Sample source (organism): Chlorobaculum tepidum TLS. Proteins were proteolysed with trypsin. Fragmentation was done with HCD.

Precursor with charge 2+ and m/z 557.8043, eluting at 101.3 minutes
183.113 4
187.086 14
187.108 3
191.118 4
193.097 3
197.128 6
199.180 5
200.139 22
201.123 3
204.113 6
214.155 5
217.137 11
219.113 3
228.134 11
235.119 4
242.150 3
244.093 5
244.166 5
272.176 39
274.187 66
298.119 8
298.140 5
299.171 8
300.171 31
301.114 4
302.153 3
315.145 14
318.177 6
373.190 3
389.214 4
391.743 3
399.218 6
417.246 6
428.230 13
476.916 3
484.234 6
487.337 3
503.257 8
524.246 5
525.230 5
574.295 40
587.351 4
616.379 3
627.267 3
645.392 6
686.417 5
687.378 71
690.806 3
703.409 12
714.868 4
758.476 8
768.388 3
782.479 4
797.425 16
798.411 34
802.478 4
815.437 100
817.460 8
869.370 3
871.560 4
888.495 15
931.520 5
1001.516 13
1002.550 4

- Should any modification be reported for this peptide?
  None.

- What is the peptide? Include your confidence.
  IWQIANDVR
P(correct): 0.99

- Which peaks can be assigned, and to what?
  274.187 is y2; 389.214 is y3; 503.257 is y4; 574.295 is y5; 687.378 is y6; 815.437 is y7; 1001.516 is y8; 300.171 is b2; 428.230 is b3; 797.425 is y7-H2O; 798.411 is y7-NH3; 399.218 is y7-H2O++; 272.176 is a2; 214.155 is int QI-CO; 242.150 is int QI; 299.171 is int IAN; 301.114 is int AND; 315.145 is int WQ
Probably mixed in: MLPAEEAEVSEALKR (3+), giving 487.337 is y4; 616.379 is y5; 703.409 is y6; 802.478 is y7; 931.520 is y8